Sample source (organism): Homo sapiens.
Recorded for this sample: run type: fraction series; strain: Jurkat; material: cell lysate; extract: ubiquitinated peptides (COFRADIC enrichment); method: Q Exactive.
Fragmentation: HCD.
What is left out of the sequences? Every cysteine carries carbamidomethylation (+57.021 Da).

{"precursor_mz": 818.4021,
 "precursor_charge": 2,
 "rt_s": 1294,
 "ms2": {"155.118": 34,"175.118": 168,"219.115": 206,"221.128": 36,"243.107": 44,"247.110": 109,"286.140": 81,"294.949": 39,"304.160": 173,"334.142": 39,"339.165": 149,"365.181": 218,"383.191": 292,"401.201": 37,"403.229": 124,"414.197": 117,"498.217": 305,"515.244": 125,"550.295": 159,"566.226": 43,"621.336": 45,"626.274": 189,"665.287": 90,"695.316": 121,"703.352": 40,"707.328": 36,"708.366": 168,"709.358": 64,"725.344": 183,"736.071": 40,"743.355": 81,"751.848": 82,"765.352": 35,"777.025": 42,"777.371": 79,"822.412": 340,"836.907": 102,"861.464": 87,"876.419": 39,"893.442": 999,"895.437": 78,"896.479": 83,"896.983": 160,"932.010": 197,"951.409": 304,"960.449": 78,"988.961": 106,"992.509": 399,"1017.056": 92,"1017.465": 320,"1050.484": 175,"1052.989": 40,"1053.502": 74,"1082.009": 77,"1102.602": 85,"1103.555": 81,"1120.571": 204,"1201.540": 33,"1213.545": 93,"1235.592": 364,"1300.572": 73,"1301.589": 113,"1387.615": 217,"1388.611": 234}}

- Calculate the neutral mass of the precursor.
  Result 1634.790 Da; calc: (m/z − 1.00728) × 2.

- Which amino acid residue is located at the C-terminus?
  Arginine (R)

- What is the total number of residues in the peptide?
  14 residues.

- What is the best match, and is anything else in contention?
  (ac)-ETKDQVANSAFVER [90%] / ETK(ac)DQVANSAFVER [10%]
The fragments leave the site open.

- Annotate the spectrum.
  y1 175.118 | y2 304.160 | b3-H2O 383.191 | b3 401.201 | y3 403.229 | internal DQVA 414.197 | b4-H2O 498.217 | y4 550.295 | y5 621.336 | b5-H2O 626.274 | y6 708.366 | b6-H2O 725.344 | b6 743.355 | y7 822.412 | y8-NH3 876.419 | y8 893.442 | y9 992.509 | y10-NH3 1103.555 | y10 1120.571 | y11 1235.592
Looks chimeric with: M(ox)VSSYVGENAEFER [z=2] - b2 247.110 | b3 334.142 | y6 765.352 | y8 951.409 | y9 1050.484 | y10 1213.545 | y11 1300.572 | y12 1387.615